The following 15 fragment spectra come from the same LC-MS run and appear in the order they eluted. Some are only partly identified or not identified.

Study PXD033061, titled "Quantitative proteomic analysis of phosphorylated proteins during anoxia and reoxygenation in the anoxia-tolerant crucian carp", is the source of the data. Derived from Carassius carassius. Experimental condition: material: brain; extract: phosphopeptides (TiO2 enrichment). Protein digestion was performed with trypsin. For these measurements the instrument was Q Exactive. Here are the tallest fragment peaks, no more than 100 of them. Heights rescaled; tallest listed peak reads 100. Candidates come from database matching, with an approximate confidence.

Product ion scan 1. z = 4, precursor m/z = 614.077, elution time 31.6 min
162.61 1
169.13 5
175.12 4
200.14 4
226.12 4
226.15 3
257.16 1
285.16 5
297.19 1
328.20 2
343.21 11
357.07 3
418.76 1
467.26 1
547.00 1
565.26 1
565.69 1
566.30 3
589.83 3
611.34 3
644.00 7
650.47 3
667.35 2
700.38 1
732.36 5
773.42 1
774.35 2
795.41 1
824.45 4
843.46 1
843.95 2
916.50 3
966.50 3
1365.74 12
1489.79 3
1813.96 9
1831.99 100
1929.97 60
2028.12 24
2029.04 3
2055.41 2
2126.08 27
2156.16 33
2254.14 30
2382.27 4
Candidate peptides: {"AKGAPVPSGPKPFAARPTAAAS[+79.9663]PAR": "85%"}
Molecular formula: C106H174N33O32P
Share of listed intensity explained: 85%
Protein: Adenylyl cyclase-associated protein (cap1, A0A6P6RG90)
Precursor neutral mass: 2452.279 Da
Peak labels: 175.12 y1, 200.14 b2, 226.12 internal GAP, 226.15 internal PK, 257.16 b3, 328.20 b4, 343.21 y3, 467.26 internal PSGPK, 644.00 y19+++, 732.36 y14++, 824.45 y17-H3PO4++, 916.50 y19-H3PO4++, 1365.74 y14-H3PO4, 1831.99 y19-H3PO4, 1929.97 y19, 2028.12 y21-H3PO4, 2029.04 y20, 2126.08 y21, 2156.16 y23-H3PO4, 2254.14 y23, 2382.27 y24

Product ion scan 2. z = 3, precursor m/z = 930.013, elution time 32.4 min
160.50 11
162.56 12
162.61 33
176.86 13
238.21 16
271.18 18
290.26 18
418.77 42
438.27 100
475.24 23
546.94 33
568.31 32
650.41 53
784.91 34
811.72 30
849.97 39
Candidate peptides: {"KAAPAEES[+79.9663]DEDEDES[+79.9663]EEEEAPPPK": "60%"}
Precursor neutral mass: 2787.017 Da
Peak labels: 271.18 b3, 438.27 y4, 568.31 b6

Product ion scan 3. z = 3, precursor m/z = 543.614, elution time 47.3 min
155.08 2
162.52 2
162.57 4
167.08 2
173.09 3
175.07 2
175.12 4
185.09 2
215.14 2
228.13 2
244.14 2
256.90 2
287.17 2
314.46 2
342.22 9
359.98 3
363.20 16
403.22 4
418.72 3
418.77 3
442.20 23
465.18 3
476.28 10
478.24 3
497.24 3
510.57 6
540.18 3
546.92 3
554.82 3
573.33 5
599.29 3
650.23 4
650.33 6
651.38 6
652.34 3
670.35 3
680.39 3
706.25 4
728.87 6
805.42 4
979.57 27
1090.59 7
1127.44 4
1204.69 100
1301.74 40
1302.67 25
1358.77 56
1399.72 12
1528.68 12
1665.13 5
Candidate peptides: {"TAGPPQGGLS[+79.9663]PAAIRR": "90%"}
Molecular formula: C66H114N23O23P
Share of listed intensity explained: 63%
Precursor neutral mass: 1627.820 Da
Peak labels: 155.08 b2-H2O, 173.09 b2, 175.12 y1, 228.13 internal GGL, 342.22 y6++, 651.38 y13-H3PO4++, 728.87 y14++, 979.57 y10-H3PO4, 1204.69 y12-H3PO4, 1301.74 y13-H3PO4, 1302.67 y12, 1358.77 y14-H3PO4, 1399.72 y13

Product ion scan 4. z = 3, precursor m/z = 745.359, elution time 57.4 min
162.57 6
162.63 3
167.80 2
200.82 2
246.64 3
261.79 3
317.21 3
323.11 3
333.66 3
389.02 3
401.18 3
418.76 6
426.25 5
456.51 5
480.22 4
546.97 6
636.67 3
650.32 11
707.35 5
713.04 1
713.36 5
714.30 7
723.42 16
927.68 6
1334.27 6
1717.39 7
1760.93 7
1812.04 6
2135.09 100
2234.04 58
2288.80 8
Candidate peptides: {"REDSPEPLS[+79.9663]PVSHPISPPGR": "45%", "REDSPEPLSPVS[+79.9663]HPISPPGR": "15%"}
Precursor neutral mass: 2233.055 Da
Peak labels, taking the likeliest candidate: 401.18 b3, 426.25 y4, 650.32 y18+++, 707.35 b13-H3PO4++, 714.30 b6, 723.42 y7

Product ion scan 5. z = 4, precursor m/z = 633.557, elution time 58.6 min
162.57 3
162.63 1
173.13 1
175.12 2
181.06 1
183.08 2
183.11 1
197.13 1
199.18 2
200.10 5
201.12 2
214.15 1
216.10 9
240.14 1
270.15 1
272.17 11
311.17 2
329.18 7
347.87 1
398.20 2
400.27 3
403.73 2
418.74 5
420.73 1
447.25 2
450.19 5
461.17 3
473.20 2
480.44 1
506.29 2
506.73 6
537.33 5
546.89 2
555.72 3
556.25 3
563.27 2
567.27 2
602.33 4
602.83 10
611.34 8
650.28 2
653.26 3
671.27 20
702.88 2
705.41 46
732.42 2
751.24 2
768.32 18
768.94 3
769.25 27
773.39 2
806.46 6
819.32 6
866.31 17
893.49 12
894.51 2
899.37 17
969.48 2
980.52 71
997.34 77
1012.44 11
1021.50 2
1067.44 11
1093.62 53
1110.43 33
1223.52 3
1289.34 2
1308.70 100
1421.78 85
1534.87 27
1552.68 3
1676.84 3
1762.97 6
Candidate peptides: {"EEVQS[+79.9663]SQEILSSIQPHSSPQIK": "35%", "EEVQSS[+79.9663]QEILSSIQPHSSPQIK": "20%"}
Precursor neutral mass: 2530.199 Da
Peak labels, taking the likeliest candidate: 173.13 internal LS-CO, 183.11 internal LS-H2O, 201.12 internal LS, 216.10 internal SQ, 311.17 internal SIQ-H2O, 329.18 internal SIQ, 447.25 y8++, 602.33 y11-H2O++, 602.83 y11-NH3++, 611.34 y11++, 702.88 y13-NH3++, 893.49 y8, 899.37 b8-H3PO4, 997.34 b8, 1012.44 b9-H3PO4, 1110.43 b9, 1223.52 b10, 1308.70 y12, 1421.78 y13, 1534.87 y14

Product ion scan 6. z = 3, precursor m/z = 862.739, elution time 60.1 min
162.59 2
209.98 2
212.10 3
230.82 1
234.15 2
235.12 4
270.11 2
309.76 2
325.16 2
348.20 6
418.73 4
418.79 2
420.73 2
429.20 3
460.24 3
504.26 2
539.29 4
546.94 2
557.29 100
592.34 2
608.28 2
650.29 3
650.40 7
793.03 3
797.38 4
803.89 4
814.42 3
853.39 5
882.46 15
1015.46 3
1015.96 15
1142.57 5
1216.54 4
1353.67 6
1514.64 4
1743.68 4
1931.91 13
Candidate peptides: {"IPHPQSAPSHT[+79.9663]PNPYPLDPPESK": "50%", "IPHPQSAPS[+79.9663]HTPNPYPLDPPESK": "20%", "IPHPQS[+79.9663]APSHTPNPYPLDPPESK": "15%"}
Precursor neutral mass: 2585.195 Da
Peak labels, taking the likeliest candidate: 212.10 internal PN, 234.15 y2, 235.12 internal PH, 348.20 b3, 460.24 y4, 539.29 y5-H2O, 557.29 y5, 608.28 b11-H2O++, 803.89 b15-H3PO4++, 882.46 y8, 1015.46 b18++, 1142.57 y10, 1353.67 y12, 1931.91 b18-H3PO4

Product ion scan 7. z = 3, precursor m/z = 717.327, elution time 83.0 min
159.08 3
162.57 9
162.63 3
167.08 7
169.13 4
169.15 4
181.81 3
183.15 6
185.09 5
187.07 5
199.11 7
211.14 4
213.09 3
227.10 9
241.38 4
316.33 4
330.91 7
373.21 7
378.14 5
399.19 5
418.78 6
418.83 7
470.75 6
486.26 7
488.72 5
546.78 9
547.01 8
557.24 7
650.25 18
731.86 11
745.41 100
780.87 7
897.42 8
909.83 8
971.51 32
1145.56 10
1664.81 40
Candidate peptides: {"DAQNQAS[+79.9663]PLSSPEPVSDISK": "85%"}
Molecular formula: C86H141N24O38P
Share of listed intensity explained: 56%
Protein: Protein FAM57B (tlcd3a, A0A6P6K898)
Precursor neutral mass: 2148.959 Da
Peak labels: 159.08 a2, 167.08 internal SP-H2O, 183.15 internal PL-CO, 185.09 internal SP, 187.07 b2, 199.11 internal PE-CO, 211.14 internal PL, 227.10 internal PE, 373.21 y7++, 378.14 internal S[+79.9663]PL, 399.19 internal PVSD, 486.26 y9++, 557.24 b5, 745.41 y7, 971.51 y9, 1145.56 y11

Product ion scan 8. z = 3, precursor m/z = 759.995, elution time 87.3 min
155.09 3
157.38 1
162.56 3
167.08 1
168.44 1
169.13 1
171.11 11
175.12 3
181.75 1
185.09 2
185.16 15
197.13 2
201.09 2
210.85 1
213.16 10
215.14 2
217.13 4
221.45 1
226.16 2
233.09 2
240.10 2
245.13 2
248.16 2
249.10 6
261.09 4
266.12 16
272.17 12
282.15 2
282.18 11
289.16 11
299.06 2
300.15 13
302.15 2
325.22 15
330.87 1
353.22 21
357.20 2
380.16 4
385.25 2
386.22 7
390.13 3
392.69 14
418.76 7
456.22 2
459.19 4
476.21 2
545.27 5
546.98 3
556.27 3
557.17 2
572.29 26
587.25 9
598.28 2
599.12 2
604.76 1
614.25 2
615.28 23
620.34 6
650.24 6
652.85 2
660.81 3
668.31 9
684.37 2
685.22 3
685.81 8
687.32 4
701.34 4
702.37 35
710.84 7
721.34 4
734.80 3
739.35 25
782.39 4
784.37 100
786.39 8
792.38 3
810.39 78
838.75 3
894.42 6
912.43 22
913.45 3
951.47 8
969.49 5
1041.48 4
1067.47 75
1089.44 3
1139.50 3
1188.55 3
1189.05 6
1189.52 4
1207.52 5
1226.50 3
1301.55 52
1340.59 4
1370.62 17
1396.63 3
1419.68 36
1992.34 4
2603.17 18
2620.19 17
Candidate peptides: {"HQPSFAAAPS[+79.9663]YEQPDWNPR": "98%"}
Molecular formula: C99H137N28O33P
Share of listed intensity explained: 41%
Protein: Ras/Rap GTPase-activating protein SynGAP-like isoform X1 (LOC113115736, A0A6P6R0F4)
Precursor neutral mass: 2276.963 Da
Peak labels: 175.12 y1, 249.10 b2-NH3, 266.12 b2, 272.17 y2, 386.22 y3, 392.69 y6++, 545.27 internal PSFAAA, 557.17 internal PS[+79.9663]YE, 572.29 y4, 668.31 b6, 685.22 internal PS[+79.9663]YEQ, 685.81 y11-H3PO4++, 687.32 y5, 721.34 b7-H2O, 734.80 y11++, 739.35 b7, 782.39 a8, 784.37 y6, 792.38 b8-H2O, 810.39 b8, 894.42 y7-H2O, 912.43 y7, 1041.48 y8, 1370.62 y11-H3PO4, 1396.63 b13-H3PO4

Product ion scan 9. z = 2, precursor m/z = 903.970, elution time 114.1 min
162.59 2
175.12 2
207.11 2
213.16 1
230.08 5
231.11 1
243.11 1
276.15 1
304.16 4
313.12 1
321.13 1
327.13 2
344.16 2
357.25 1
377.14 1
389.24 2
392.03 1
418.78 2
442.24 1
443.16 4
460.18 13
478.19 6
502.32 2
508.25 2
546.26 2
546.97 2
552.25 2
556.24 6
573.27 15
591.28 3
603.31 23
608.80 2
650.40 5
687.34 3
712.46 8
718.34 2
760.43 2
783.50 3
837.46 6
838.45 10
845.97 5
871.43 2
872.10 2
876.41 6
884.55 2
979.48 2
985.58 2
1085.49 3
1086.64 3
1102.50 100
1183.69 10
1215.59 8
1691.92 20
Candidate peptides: {"QNTLS[+79.9663]PTTTAPILLEK": "90%"}
Molecular formula: C76H132N19O29P
Share of listed intensity explained: 12%
Protein: Diacylglycerol kinase (LOC113105725, A0A6P6PPS4)
Precursor neutral mass: 1805.925 Da
Peak labels: 243.11 b2, 276.15 y2, 327.13 b3-NH3, 344.16 b3, 389.24 y3, 502.32 y4, 712.46 y6, 783.50 y7, 884.55 y8, 985.58 y9, 1086.64 y10, 1183.69 y11

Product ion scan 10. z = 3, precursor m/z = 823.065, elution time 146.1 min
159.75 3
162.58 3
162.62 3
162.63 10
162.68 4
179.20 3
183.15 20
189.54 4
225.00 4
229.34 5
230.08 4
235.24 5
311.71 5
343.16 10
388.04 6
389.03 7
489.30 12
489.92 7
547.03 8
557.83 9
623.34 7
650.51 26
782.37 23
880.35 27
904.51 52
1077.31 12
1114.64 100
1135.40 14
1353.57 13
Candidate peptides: {"QES[+79.9663]QDIVLGGDMPISSIQATVAK": "60%"}
Precursor neutral mass: 2466.173 Da
Peak labels: 230.08 internal GGD, 343.16 internal LGGD, 489.30 y5, 557.83 y11++, 623.34 y12++, 782.37 b7-H3PO4, 880.35 b7, 904.51 y9, 1114.64 y11

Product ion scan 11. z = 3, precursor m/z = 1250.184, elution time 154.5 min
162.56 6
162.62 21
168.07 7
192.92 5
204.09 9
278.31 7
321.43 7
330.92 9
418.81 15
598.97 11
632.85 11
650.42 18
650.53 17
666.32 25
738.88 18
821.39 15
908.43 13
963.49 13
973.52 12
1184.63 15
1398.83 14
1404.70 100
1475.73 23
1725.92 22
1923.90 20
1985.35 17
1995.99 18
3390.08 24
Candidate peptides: {"GT[+79.9663]PQHFMSEDMDDMDEDIVAPGTLQSPSMMSLR": "40%", "GTPQHFMS[+79.9663]EDMDDMDEDIVAPGTLQSPSMMSLR": "15%"}
Precursor neutral mass: 3747.530 Da
Peak labels, taking the likeliest candidate: 821.39 y7, 908.43 y8, 1404.70 y13, 1475.73 y14

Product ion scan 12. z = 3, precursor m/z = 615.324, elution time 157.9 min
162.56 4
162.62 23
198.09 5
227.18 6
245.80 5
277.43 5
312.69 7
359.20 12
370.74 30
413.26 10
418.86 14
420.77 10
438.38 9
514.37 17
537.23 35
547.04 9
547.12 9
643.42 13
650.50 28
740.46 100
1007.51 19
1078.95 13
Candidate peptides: {"[-17.0265]-QIS[+79.9663]QDVKLEPEILLR": "90%"}
Molecular formula: C79H135N20O28P
Share of listed intensity explained: 52%
Precursor neutral mass: 1842.950 Da
Peak labels: 227.18 internal IL, 370.74 y6++, 514.37 y4, 537.23 b5-H3PO4, 643.42 y5, 740.46 y6

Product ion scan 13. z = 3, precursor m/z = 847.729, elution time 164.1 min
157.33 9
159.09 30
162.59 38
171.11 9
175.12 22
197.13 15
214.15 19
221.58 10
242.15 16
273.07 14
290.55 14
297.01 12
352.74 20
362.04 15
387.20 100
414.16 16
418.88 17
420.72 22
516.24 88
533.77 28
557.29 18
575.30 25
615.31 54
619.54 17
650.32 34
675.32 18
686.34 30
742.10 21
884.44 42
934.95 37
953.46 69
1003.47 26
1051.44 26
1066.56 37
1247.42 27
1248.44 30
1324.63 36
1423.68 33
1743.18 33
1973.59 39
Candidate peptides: {"QLWFPANYVEEIS[+79.9663]PTAVEPDR": "99%"}
Molecular formula: C113H166N27O38P
Share of listed intensity explained: 56%
Precursor neutral mass: 2540.165 Da
Peak labels: 159.09 imm W, 171.11 internal AV, 175.12 y1, 214.15 a2, 242.15 b2, 387.20 y3, 516.24 y4, 557.29 b4-H2O, 575.30 b4, 615.31 y5, 686.34 y6, 884.44 y8, 934.95 y17-H3PO4++, 953.46 y9-H3PO4, 1003.47 b8-NH3, 1051.44 y9, 1324.63 y12-H3PO4

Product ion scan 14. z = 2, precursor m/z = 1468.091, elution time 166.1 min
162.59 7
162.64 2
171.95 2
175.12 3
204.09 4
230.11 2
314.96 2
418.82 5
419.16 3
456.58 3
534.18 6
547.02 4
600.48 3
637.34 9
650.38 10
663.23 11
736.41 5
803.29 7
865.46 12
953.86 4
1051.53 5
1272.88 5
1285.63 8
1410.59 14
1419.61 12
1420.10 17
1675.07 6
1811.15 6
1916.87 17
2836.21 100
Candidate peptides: {"[+42.0106]-S[+79.9663]GSYDESAVADEAMDSFWEVGNYKR": "55%", "[+42.0106]-SGS[+79.9663]YDESAVADEAMDSFWEVGNYKR": "30%"}
Protein: Protein kinase C and casein kinase substrate in neurons protein 1-like (LOC113068664, A0A6P6MKL2)
Precursor neutral mass: 2934.167 Da
Peak labels, taking the likeliest candidate: 175.12 y1, 419.16 b4-H3PO4, 534.18 b5-H3PO4, 637.34 y5, 663.23 b6-H3PO4, 736.41 y6, 865.46 y7, 1051.53 y8, 1285.63 y10

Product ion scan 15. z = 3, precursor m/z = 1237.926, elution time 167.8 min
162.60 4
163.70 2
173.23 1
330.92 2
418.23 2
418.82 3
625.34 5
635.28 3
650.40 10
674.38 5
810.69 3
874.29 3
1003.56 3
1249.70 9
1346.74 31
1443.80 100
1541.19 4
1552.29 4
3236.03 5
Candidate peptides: {"AGPAQSLS[+79.9663]PLVAS[+79.9663]PEGEYSGPLPPPGPPLEVLGSQR": "30%", "AGPAQS[+79.9663]LSPLVAS[+79.9663]PEGEYSGPLPPPGPPLEVLGSQR": "10%", "AGPAQSLS[+79.9663]PLVASPEGEYS[+79.9663]GPLPPPGPPLEVLGSQR": "10%"}
Precursor neutral mass: 3710.756 Da
Peak labels, taking the likeliest candidate: 625.34 y12++, 1003.56 b11-H3PO4, 1249.70 y12, 1346.74 y13, 1443.80 y14